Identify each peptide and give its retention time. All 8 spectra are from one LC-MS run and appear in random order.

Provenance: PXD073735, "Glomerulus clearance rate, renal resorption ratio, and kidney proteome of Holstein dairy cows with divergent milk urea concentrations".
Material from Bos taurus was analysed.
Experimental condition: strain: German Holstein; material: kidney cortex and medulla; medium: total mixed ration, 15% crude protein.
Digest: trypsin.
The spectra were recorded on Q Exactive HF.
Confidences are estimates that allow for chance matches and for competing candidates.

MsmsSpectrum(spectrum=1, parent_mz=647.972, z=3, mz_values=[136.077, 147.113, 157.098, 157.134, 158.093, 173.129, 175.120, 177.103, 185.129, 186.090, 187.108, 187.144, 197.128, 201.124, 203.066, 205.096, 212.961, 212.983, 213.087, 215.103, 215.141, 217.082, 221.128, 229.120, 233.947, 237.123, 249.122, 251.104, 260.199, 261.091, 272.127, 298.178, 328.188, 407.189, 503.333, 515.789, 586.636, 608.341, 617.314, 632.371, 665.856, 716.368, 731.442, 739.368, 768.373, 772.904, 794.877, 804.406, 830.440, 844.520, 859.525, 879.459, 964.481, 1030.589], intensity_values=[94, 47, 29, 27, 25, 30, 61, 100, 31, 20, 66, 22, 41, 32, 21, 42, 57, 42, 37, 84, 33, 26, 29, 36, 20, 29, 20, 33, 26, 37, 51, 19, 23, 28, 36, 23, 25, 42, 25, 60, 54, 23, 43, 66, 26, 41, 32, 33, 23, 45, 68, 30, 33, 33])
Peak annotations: 175.12 -> y1 +R; 503.33 -> y4 +SLK; 632.37 -> y5 +E; 731.44 -> y6 +V; 844.52 -> y7 +L; 1030.59 -> y9 +GE; 515.79 -> y9++; 608.34 -> y11++ +GQ; 665.86 -> y12++ +D; 739.37 -> y13++ +M(+15.99); 205.10 -> b2 +GF; 158.09 -> y1-NH3; 794.88 -> y14-H2O++; 177.10 -> a2
Rank 1: GFMEM(+15.99)DGQGELVESLKR
Assignment confidence: good, 95%
RT: 52.5 min

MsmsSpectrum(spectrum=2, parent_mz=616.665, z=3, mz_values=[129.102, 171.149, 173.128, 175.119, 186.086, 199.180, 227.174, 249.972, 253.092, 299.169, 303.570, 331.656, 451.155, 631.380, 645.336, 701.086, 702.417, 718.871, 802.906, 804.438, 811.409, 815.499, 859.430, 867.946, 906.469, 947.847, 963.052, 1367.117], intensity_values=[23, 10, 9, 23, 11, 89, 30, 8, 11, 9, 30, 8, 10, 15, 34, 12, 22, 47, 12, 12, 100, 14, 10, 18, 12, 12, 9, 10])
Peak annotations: 175.12 -> y1 +R; 631.38 -> y5; 702.42 -> y6 +A; 815.50 -> y7 +L; 645.34 -> y11++; 718.87 -> y12++ +F; 811.41 -> y14++ +GQ; 867.95 -> y15++ +L; 227.17 -> b2 +LL; 802.91 -> y14-NH3++; 859.43 -> y15-NH3++; 199.18 -> a2; 186.09 -> int GQ; 299.17 -> int LGQ
Rank 1: LLGQFSEEELAAEKKR
Assignment confidence: firm, 99%
RT: 39.2 min

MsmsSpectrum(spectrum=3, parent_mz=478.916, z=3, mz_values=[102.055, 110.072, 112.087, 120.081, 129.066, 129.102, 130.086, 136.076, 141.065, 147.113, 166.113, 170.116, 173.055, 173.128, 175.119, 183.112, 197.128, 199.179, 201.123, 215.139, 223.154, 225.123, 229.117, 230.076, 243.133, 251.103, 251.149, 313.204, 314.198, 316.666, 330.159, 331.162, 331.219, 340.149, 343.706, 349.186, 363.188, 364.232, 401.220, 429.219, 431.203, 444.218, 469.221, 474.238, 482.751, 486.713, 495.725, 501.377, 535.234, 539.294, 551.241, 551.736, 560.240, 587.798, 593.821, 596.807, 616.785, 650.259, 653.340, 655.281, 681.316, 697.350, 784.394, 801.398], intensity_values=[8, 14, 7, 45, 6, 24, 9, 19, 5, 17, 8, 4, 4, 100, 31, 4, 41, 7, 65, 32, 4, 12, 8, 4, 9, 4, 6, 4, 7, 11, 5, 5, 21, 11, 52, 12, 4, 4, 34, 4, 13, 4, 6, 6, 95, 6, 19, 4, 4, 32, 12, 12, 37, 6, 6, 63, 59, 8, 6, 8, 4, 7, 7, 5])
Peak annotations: 175.12 -> y1 +R; 331.22 -> y2 +R; 166.11 -> y2++; 343.71 -> y5++ +NQI; 401.22 -> y6++ +D; 482.75 -> y7++ +Y; 539.29 -> y8++ +L; 596.81 -> y9++ +D; 653.34 -> y10++ +L; 243.13 -> b2 +EL; 314.20 -> y2-NH3; 784.39 -> y6-NH3; 474.24 -> y7-NH3++; 587.80 -> y9-H2O++; 225.12 -> b2-H2O; 340.15 -> b3-H2O; 102.06 -> a1; 215.14 -> a2; 201.12 -> int LD-CO; 229.12 -> int LD; 230.08 -> int DN; 112.09 -> imm R-NH3; 136.08 -> imm Y
Rank 1: ELDLYDNQIRR
Assignment confidence: firm, 99%
RT: 41.1 min

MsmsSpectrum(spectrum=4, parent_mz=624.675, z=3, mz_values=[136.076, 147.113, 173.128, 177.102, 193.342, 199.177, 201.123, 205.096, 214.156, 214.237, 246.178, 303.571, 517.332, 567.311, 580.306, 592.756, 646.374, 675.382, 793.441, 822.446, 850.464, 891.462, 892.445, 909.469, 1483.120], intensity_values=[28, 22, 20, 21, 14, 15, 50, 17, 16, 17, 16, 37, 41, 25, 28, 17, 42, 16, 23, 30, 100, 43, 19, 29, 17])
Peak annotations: 147.11 -> y1 +K; 246.18 -> y2 +V; 517.33 -> y5 +ASL; 646.37 -> y6 +E; 793.44 -> y7 +F; 850.46 -> y8 +G; 580.31 -> b5; 909.47 -> b8 +IES; 675.38 -> b6-H2O; 891.46 -> b8-H2O; 201.12 -> a2; 177.10 -> int GF-CO; 205.10 -> int GF
Rank 1: DIIHTIESLGFEASLVK
Assignment confidence: firm, 99%
RT: 82.0 min

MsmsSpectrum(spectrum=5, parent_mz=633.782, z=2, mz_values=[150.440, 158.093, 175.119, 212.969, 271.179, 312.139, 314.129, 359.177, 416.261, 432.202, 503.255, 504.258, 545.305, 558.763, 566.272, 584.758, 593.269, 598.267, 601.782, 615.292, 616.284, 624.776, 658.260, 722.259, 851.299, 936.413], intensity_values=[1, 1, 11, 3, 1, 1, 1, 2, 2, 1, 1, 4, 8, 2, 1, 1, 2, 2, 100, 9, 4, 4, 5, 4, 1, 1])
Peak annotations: 175.12 -> y1 +R; 416.26 -> y3 +QI; 545.31 -> y4 +E; 936.41 -> y7 +EM(+15.99)D; 722.26 -> b5; 851.30 -> b6 +E; 158.09 -> y1-NH3; 271.18 -> y2-NH3; 314.13 -> b2-NH3; 658.26 -> b5-CH4SO; 432.20 -> a3; 601.78 -> p-CH4SO++; 624.78 -> p-H2O++
Rank 1: C(+71.04)REM(+15.99)DEQIR
Assignment confidence: firm, 99%
RT: 9.8 min

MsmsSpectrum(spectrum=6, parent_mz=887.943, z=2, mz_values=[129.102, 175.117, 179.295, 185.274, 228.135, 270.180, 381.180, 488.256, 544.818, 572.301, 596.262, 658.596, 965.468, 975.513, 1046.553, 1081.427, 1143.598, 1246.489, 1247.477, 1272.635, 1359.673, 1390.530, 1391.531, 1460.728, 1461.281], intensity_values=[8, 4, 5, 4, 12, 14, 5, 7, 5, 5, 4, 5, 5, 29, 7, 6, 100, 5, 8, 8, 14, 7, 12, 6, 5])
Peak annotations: 175.12 -> y1 +R; 975.51 -> y9; 488.26 -> y9++; 1046.55 -> y10 +A; 1143.60 -> y11 +P; 572.30 -> y11++; 1272.64 -> y12 +E; 1359.67 -> y13 +S; 1460.73 -> y14 +T; 228.14 -> b2 +LN
Rank 1: LNSTSEPAPESSILSSR
Assignment confidence: firm, 99%
RT: 41.1 min

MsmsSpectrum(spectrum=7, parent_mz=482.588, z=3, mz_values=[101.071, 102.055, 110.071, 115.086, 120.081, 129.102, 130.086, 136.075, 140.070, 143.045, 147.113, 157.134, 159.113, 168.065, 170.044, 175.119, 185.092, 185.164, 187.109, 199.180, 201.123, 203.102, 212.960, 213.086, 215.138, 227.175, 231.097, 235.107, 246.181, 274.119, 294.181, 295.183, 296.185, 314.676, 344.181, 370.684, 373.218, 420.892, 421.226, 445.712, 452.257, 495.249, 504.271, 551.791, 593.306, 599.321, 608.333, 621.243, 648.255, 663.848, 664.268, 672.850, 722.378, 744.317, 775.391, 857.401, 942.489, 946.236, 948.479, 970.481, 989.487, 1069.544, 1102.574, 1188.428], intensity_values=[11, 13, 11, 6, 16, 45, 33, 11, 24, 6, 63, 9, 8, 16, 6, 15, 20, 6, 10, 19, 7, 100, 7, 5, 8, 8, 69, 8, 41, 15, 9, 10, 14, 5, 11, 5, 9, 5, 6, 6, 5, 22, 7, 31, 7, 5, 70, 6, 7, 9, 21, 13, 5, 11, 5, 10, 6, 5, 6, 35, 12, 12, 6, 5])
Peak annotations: 147.11 -> y1 +K; 246.18 -> y2 +V; 504.27 -> y4 +EE; 775.39 -> y6 +RD; 445.71 -> y7++ +D; 989.49 -> y8 +V; 495.25 -> y8++; 1102.57 -> y9 +L; 551.79 -> y9++; 608.33 -> y10++ +L; 672.85 -> y11++ +E; 231.10 -> b2 +TE; 344.18 -> b3 +L; 942.49 -> b8; 129.10 -> y1-H2O; 130.09 -> y1-NH3; 599.32 -> y10-H2O++; 663.85 -> y11-H2O++; 213.09 -> b2-H2O; 203.10 -> a2; 199.18 -> int LL-CO; 227.18 -> int LL; 102.06 -> imm E
Rank 1: TELLVDRDEEVK
Assignment confidence: firm, 99%
RT: 34.6 min

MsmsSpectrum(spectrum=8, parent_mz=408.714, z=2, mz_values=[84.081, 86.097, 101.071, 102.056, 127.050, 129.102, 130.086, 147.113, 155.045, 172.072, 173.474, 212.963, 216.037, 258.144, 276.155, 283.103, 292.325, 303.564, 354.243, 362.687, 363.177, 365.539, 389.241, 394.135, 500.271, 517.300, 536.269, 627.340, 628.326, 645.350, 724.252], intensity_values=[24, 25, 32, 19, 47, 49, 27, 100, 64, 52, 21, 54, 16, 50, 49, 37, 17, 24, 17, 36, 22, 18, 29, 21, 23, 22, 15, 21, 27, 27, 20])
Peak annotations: 147.11 -> y1 +K; 276.16 -> y2 +E; 389.24 -> y3 +L; 517.30 -> y4 +Q; 645.35 -> y5 +Q; 172.07 -> b2 +GN; 129.10 -> y1-H2O; 130.09 -> y1-NH3; 258.14 -> y2-H2O; 500.27 -> y4-NH3; 627.34 -> y5-H2O; 628.33 -> y5-NH3; 155.05 -> b2-NH3; 283.10 -> b3-NH3; 84.08 -> imm K-NH3; 86.10 -> imm L/I; 101.07 -> imm Q; 102.06 -> imm E
Rank 1: GNQQLEK
Assignment confidence: firm, 99%
RT: 6.8 min